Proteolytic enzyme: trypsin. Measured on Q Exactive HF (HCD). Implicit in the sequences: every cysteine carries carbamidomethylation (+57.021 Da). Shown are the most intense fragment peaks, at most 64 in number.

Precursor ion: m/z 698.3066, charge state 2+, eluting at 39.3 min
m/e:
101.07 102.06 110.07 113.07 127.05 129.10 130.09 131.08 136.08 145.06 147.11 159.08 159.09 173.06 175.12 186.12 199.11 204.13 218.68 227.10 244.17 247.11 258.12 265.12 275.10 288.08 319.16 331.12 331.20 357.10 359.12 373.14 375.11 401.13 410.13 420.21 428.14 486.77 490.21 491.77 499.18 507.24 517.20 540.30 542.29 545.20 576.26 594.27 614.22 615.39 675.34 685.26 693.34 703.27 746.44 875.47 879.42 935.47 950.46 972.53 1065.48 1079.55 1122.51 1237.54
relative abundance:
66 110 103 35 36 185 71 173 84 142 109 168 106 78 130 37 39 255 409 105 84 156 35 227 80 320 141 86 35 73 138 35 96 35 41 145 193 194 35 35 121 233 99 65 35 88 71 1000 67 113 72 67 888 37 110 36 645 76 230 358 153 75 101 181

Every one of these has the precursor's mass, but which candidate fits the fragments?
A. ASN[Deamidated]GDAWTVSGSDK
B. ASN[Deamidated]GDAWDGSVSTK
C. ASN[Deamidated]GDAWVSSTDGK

C.

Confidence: 0.99
Ion assignments:
mz,ion
147.11,y1
204.13,y2
319.16,y3
420.21,y4
507.24,y5
594.27,y6
693.34,y7
879.42,y8
950.46,y9
1065.48,y10
1122.51,y11
1237.54,y12
159.08,b2
331.12,b4
703.27,b7
129.10,y1-H2O
130.09,y1-NH3
186.12,y2-H2O
490.21,y5-NH3
576.26,y6-H2O
428.14,b5-H2O
499.18,b6-H2O
685.26,b7-H2O
131.08,a2
145.06,internal N[Deamidated]G-CO
173.06,internal N[Deamidated]G
258.12,internal AW
288.08,internal N[Deamidated]GD
359.12,internal N[Deamidated]GDA
375.11,internal SN[Deamidated]GD
159.09,W immonium